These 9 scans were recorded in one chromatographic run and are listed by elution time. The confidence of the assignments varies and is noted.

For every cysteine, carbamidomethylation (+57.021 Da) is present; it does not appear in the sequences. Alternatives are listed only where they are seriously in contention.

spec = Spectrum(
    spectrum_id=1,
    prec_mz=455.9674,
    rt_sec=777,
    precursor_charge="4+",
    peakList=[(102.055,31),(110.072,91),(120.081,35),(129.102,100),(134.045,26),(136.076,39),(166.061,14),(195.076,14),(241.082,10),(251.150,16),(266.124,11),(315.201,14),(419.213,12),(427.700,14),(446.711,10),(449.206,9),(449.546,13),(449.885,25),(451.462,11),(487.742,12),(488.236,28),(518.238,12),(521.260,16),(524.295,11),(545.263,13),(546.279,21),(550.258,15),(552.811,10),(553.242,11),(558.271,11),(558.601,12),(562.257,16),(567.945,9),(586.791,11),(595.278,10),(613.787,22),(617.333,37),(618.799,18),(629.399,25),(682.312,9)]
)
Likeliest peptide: EEVVHHDHNKERGSF selected as M+1
Conf.: secure, 99%
Interpreted peaks:
102.06	a1+
110.07	imm H
120.08	imm F
241.08	b2-H2O+
419.21	y7++
449.21	y4-NH3+
451.46	parent-NH3++++
487.74	y8++
488.24	y12+++
521.26	y13+++
545.26	y9++
595.28	y5+
613.79	y10++
682.31	y11++

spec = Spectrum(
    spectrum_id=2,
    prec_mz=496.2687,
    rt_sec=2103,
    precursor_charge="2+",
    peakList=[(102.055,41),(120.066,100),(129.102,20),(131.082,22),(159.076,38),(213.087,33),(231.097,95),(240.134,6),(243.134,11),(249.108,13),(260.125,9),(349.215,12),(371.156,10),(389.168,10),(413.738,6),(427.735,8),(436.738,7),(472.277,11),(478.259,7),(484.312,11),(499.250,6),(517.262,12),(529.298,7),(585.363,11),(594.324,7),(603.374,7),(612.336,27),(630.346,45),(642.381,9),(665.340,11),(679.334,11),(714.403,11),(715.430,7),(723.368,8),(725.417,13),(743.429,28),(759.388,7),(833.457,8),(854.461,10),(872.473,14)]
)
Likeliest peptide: TGTEKLIET
Conf.: secure, 99%
Interpreted peaks:
102.06	y1-H2O+
120.07	y1+
131.08	a2+
159.08	b2+
231.10	y2-H2O+
243.13	internal-IE
249.11	y2+
260.13	b3+
371.16	b4-H2O+
389.17	b4+
427.74	b8-H2O++
436.74	b8++
472.28	internal-TEKL
484.31	internal-EKLI
499.25	b5-H2O+
517.26	b5+
585.36	y5-H2O+
603.37	y5+
612.34	b6-H2O+
630.35	b6+
714.40	y6-H2O+
725.42	b7-H2O+
743.43	b7+
833.46	y7+
854.46	b8-H2O+
872.47	b8+

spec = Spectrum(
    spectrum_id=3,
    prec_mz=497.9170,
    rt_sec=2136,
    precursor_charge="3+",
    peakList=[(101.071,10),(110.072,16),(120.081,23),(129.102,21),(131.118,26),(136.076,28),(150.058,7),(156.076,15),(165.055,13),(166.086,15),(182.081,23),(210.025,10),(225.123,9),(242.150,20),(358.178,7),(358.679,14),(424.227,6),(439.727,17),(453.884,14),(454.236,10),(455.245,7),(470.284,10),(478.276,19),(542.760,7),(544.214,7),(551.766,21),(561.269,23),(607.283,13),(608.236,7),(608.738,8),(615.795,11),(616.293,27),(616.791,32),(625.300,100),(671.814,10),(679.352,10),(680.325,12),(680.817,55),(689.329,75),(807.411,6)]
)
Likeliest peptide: IQQNEERDGVRF selected as M+1
Conf.: secure, 99%
Interpreted peaks:
101.07	imm Q
120.08	imm F
166.09	y1+
225.12	b2-NH3+
242.15	b2+
439.73	y7++
478.28	y4+
561.27	y9++
616.29	y10-H2O++
616.79	y10-NH3++
625.30	y10++
680.33	y11-H2O++
680.82	y11-NH3++
689.33	y11++

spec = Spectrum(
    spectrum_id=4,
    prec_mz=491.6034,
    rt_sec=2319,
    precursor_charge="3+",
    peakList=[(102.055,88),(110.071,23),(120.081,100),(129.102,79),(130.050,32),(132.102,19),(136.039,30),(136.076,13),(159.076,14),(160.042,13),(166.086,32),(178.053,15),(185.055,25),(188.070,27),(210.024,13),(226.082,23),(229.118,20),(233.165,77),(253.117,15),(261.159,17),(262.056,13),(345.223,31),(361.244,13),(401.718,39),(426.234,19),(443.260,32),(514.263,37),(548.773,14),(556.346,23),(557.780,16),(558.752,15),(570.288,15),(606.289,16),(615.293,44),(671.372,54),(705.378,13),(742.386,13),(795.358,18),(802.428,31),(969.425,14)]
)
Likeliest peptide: KSVQIDPSEQKTL
Conf.: secure, 99%
Interpreted peaks:
102.06	imm E
132.10	y1+
361.24	y3+
401.72	y7++
426.23	b4-NH3+
443.26	b4+
556.35	b5+
570.29	internal-PSEQK
671.37	b6+
705.38	y6+
802.43	y7+

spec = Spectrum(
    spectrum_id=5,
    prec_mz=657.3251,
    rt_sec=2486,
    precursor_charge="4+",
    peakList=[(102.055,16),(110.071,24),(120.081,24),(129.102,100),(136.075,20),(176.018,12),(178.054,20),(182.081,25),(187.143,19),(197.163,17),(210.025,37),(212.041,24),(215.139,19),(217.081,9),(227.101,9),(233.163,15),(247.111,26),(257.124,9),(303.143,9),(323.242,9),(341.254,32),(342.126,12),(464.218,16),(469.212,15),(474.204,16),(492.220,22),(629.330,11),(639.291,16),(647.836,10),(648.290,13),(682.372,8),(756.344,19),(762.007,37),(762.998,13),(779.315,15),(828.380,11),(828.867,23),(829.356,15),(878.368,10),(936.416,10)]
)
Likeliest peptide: KVIPEDASESEEKLDQKEDGSKY selected as M+2
Conf.: uncertain, 60%
Interpreted peaks:
102.06	imm E
136.08	imm Y
182.08	y1+
323.24	b3-H2O+
341.25	b3+
342.13	internal-PED
469.21	y8-NH3++
648.29	y17+++
682.37	b6+
762.01	y20+++
828.38	y14++
936.42	y16++

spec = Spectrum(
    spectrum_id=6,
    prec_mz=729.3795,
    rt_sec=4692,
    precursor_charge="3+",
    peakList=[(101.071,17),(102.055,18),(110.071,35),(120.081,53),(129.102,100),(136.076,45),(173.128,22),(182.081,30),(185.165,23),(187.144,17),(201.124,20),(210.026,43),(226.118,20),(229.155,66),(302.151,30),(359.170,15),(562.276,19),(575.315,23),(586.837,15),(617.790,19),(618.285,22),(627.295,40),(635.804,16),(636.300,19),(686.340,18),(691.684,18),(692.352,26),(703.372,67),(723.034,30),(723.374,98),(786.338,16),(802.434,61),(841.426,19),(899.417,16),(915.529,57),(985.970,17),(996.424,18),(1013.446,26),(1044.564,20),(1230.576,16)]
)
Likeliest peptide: QQEREDLNKELVQASERL selected as M+1
Conf.: secure, 99%
Interpreted peaks:
101.07	a1+
102.06	imm E
562.28	b9-H2O++
575.32	y5+
586.84	y10++
627.30	b10-NH3++
635.80	b10++
636.30	b10++ isotope
686.34	y6-NH3+
692.35	b11++
703.37	y6+
723.03	parent-H2O+++
723.37	parent-NH3+++
786.34	b6+
802.43	y7+
841.43	b14++
899.42	b7+
915.53	y8+
996.42	b8-NH3+
1013.45	b8+
1044.56	y9+

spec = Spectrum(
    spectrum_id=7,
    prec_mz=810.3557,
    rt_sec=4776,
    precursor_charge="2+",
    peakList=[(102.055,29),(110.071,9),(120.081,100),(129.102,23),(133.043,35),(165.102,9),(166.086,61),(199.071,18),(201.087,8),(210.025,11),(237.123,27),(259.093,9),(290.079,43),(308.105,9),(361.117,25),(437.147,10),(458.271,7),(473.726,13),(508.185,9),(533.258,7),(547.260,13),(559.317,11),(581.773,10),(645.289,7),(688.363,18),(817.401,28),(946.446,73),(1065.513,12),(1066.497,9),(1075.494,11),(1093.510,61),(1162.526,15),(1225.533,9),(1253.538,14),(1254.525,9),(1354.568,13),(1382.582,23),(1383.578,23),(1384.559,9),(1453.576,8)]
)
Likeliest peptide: TTRVTEEEFCEAF selected as M+1
Conf.: secure, 99%
Interpreted peaks:
102.06	imm E
120.08	imm F
133.04	imm C(cam)
166.09	y1+
201.09	internal-EA
237.12	y2+
259.09	internal-EE
290.08	internal-CE
308.11	internal-FC
361.12	internal-CEA
437.15	internal-EFC
458.27	b4+
473.73	b8++
508.19	y4-H2O+
547.26	b9++
559.32	b5+
688.36	b6+
817.40	b7+
946.45	b8+
1065.51	a9+
1075.49	b9-H2O+
1093.51	b9+
1253.54	b10+
1382.58	b11+
1383.58	b11+ isotope

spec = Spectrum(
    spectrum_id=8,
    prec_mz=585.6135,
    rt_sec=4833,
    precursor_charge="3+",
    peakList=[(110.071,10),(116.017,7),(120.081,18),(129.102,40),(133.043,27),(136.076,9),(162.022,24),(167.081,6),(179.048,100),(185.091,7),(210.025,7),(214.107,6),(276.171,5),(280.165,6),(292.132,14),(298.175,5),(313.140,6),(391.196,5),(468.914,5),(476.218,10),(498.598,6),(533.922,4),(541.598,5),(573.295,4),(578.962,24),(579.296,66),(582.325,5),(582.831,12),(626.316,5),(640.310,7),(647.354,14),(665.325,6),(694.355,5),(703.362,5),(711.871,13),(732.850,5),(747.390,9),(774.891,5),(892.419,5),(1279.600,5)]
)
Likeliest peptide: FKDINECKMIPSLC
Conf.: probable, 90%
Interpreted peaks:
120.08	imm F
133.04	imm C(cam)
179.05	y1+
276.17	b2+
280.17	internal-IPS-H2O
292.13	y2+
298.18	internal-IPS
391.20	b3+
476.22	y4+
640.31	b10++
1279.60	b10+

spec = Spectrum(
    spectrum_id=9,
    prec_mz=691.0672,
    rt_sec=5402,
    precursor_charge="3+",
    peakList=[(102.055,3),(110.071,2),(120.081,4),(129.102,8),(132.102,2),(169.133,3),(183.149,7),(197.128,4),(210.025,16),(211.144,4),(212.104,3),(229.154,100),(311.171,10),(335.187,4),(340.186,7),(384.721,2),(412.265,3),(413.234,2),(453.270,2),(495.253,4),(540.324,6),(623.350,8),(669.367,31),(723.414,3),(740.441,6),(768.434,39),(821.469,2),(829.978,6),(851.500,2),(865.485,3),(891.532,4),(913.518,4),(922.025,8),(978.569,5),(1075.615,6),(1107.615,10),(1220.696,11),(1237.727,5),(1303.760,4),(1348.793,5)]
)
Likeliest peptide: RIAAQEVPIEIKPVNPSPL
Conf.: secure, 99%
Interpreted peaks:
102.06	imm E
132.10	y1+
169.13	internal-VP-CO
197.13	internal-VP
211.14	y2-H2O+
212.10	internal-NP
229.15	y2+
311.17	internal-PVN
335.19	b6++
340.19	internal-PIE
384.72	b7++
412.27	b4+
413.23	y4+
453.27	internal-PIEI
495.25	internal-PVNPS
540.32	b5+
669.37	b6+
740.44	a7+
768.43	b7+
821.47	b15-NH3++
829.98	b15++
851.50	y8+
865.49	b8+
913.52	b17-NH3++
922.03	b17++
978.57	b9+
1075.62	y10-H2O+
1107.62	b10+
1220.70	b11+
1303.76	y12+
1348.79	b12+

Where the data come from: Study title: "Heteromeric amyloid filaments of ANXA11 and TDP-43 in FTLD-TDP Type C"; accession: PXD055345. The sample was obtained from Homo sapiens. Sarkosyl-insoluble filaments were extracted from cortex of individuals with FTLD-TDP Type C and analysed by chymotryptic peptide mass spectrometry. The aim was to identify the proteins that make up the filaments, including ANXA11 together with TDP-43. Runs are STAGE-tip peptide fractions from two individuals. Experimental condition: material: prefrontal cortex, sarkosyl-insoluble filament extract; clinical group: FTLD-TDP type C; extract: sarkosyl-insoluble, chymotrypsin digest; fraction: 1. Enzymatic digestion was performed using chymotrypsin. Mass spectrometer: Q Exactive Plus. Fragmentation method: HCD.